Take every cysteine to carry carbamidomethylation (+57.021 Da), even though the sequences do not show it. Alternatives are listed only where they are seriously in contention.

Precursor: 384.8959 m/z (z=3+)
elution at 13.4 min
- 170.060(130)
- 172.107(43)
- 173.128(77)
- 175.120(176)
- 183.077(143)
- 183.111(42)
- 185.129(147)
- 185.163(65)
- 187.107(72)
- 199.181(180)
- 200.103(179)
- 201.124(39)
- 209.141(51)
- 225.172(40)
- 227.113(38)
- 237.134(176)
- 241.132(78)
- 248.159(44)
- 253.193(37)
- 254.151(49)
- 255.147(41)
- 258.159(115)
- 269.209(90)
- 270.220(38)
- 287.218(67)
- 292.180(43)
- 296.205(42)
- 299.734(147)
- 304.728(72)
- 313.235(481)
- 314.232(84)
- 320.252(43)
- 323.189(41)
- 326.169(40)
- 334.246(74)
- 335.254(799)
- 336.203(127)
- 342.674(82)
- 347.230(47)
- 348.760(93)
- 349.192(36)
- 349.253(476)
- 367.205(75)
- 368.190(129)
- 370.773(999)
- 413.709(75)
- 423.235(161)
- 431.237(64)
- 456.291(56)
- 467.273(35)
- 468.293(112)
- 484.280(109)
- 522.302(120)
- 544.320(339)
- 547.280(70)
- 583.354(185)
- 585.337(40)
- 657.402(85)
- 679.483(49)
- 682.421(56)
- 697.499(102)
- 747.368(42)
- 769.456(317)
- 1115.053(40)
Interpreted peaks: {"248.16": "y2 +TK", "347.23": "y3 +V", "484.28": "y4 +H", "583.35": "y5 +V", "292.18": "y5++", "682.42": "y6 +V", "769.46": "y7 +S", "200.10": "b2 +AQ", "468.29": "y9-H2O++", "183.08": "b2-NH3", "172.11": "a2"}
Top hit: AQALSVVHVTK
Probability correct: 99%
Next best: none found
Mods: none | Mass error: -0.3 ppm | Cleavages seen: 7 of 10 | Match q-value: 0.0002 | Stretches of unproven order: A1-Q2, A3-L4, T10-K11

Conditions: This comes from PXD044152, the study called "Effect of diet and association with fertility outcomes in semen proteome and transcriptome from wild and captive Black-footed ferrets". Species of origin: Mustela nigripes. Proteolysis: trypsin.